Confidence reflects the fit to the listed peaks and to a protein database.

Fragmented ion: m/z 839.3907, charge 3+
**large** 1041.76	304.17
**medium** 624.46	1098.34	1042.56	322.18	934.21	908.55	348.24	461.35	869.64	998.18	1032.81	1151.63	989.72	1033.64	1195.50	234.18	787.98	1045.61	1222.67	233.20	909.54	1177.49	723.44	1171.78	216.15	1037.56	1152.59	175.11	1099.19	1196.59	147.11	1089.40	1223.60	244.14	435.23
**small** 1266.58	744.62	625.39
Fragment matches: none made
Call: not identified
Measured neutral mass: 2515.150 Da

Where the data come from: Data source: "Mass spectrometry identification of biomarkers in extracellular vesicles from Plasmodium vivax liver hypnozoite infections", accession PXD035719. The sample: material: plasma extracellular vesicles. The sample was digested using trypsin. Measured on Orbitrap Fusion Lumos (HCD). Low-resolution MS/MS; allow 0.5 m/z on fragment masses.